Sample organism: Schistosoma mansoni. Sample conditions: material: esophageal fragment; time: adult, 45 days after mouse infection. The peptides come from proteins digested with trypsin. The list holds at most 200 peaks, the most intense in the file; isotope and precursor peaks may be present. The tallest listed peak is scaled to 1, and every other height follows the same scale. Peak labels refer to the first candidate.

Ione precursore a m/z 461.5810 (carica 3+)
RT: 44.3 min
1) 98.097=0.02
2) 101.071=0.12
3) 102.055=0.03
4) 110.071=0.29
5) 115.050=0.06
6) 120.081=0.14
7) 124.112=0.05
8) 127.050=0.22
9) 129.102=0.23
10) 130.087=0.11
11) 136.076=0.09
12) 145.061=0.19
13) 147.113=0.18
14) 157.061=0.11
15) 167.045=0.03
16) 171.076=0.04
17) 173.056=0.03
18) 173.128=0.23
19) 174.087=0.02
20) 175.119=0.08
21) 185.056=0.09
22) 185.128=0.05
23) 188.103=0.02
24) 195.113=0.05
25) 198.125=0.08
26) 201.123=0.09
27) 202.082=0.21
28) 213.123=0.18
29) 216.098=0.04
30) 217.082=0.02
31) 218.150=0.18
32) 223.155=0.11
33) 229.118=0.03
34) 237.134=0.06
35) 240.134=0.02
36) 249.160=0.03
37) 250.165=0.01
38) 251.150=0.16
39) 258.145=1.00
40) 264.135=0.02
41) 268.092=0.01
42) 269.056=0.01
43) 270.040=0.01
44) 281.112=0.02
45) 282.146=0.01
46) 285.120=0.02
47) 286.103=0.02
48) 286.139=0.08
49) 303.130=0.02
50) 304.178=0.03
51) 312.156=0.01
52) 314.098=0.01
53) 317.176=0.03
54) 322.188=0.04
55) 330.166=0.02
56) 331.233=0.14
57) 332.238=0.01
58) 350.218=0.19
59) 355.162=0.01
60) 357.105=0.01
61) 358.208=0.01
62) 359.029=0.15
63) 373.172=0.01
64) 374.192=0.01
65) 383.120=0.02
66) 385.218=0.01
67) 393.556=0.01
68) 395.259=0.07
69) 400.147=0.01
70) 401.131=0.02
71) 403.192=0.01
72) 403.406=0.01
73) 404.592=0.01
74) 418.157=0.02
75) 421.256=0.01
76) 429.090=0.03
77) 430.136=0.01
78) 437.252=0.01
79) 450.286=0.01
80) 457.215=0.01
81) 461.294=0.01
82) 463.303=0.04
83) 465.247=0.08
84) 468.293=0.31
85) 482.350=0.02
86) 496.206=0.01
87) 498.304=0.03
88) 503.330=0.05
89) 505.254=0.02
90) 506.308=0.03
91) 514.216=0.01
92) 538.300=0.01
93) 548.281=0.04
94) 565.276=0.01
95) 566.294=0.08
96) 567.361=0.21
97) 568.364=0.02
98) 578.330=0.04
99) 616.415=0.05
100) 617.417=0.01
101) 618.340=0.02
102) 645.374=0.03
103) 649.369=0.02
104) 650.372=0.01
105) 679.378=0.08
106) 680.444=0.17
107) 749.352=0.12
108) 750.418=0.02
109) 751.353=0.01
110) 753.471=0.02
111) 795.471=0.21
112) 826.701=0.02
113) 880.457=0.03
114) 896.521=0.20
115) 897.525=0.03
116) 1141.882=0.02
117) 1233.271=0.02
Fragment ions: 147.113 [y1]; 218.150 [y2]; 331.233 [y3]; 468.293 [y4]; 567.361 [y5]; 680.444 [y6]; 795.471 [y7]; 896.521 [y8]; 173.056 [b1]; 286.139 [b2]; 373.172 [b3]; 129.102 [y1-18]; 130.087 [y1-17]; 201.123 [y2-17]; 355.162 [b3-18]; 145.061 [a1]; 258.145 [a2]; 174.087 [int(SN-28)]; 185.128 [int(IA)]; 188.103 [int(NT-28)]; 202.082 [int(SN)]; 216.098 [int(NT)]; 217.082 [int(TD)]; 223.155 [int(HI-28)]; 229.118 [int(DL)]; 237.134 [int(VH)]; 251.150 [int(HI)]; 285.120 [int(SNT-18)]; 303.130 [int(SNT)]; 312.156 [int(TDL-18)]; 322.188 [int(HIA)]; 330.166 [int(TDL)]; 350.218 [int(LVH)]; 418.157 [int(SNTD)]; 421.256 [int(VHIA)]; 463.303 [int(LVHI)]; 465.247 [int(DLVH)]; 110.071 [Imm-H]; 332.238 [y3+i]; 568.364 [y5+i]; 897.525 [y8+i]
Suggested sequence: [+57.0215]-DLSNTDLVHIAK
Conf.: 90%
Mods: carbamidomethylation on the N-terminus; Formula: C59H99N17O21; Calculated mass: 1381.7201 Da; Bonds covered: 11 of 11; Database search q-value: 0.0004